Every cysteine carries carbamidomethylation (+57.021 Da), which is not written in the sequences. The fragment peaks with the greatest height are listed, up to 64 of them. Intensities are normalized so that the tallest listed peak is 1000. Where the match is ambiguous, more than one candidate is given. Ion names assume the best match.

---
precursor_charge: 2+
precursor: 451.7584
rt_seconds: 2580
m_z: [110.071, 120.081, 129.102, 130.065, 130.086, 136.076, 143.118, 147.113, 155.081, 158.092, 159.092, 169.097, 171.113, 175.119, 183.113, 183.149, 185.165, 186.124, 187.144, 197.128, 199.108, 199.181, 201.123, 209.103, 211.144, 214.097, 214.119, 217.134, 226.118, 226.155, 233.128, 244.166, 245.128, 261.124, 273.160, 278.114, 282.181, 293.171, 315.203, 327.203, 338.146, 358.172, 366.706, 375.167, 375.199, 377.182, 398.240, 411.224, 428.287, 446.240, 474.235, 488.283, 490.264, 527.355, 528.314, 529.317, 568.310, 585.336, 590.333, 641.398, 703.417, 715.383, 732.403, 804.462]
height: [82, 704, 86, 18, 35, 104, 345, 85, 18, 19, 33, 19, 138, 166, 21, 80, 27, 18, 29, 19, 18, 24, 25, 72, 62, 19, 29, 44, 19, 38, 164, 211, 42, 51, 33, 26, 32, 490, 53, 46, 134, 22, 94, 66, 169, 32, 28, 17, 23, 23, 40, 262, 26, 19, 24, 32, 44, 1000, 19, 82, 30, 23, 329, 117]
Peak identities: 120.081 = Imm-F | 143.118 = a2 | 158.092 = y1-NH3 | 171.113 = b2 | 175.119 = y1 | 183.149 = PL-CO internal | 211.144 = PL internal | 217.134 = FP-CO internal | 245.128 = FP internal | 282.181 = PLA internal | 293.171 = y5 2+ | 358.172 = y3-NH3 | 366.706 = y6 2+ | 375.199 = y3 | 411.224 = PLAE internal | 488.283 = y4 | 528.314 = b5 | 568.310 = y5-NH3 | 585.336 = y5 | 715.383 = y6-NH3 | 732.403 = y6
Interpretation: GIFPLAER
Confidence in the match: almost certain
Modifications: none
Molecular formula: C42H67N11O11
Monoisotopic mass: 901.5022 Da
Precursor error: +0.1 ppm
Explained intensity: 66%
Cleavages seen: 5 of 7
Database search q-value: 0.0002
Protein: Cytochrome P450 2C9 (CYP2C9, P11712)
Location: 98-105
Taxon: Homo sapiens

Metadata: The specimen is from Homo sapiens. enzyme=trypsin. Instrument used: Orbitrap Fusion Lumos. Fragmentation used: HCD.